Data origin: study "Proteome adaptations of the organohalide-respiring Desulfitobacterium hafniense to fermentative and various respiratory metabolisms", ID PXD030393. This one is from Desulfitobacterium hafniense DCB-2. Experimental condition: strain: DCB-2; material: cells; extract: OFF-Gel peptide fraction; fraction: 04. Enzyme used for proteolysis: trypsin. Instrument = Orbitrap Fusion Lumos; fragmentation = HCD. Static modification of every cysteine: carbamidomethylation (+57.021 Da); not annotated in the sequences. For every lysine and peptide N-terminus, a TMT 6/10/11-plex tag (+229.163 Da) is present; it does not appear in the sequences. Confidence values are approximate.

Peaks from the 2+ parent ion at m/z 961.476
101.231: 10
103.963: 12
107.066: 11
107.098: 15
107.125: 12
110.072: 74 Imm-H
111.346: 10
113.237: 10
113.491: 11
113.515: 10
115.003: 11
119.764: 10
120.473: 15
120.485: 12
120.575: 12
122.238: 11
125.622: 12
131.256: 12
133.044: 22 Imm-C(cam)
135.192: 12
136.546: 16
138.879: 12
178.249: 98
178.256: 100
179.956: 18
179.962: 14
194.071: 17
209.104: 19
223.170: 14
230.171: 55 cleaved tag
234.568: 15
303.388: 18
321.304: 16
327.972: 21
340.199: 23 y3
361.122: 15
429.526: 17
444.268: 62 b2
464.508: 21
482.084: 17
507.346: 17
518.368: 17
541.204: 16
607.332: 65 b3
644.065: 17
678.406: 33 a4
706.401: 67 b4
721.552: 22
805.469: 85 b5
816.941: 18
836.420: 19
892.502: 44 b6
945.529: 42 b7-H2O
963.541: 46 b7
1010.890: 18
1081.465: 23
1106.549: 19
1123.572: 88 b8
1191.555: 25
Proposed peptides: {"VDYVVSACPTCTHAL": 0.99}
Modifications: only the fixed ones
Monoisotopic mass: 1920.9277 Da
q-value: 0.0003
From protein: 4Fe-4S ferredoxin-type domain-containing protein (Dhaf_3083, B8G045)
Protein positions: 542-556
Organism: Desulfitobacterium hafniense
Precursor neutral mass: 1920.937 Da
Stretches of unproven order: V1-D2, P9-T12, H13-L15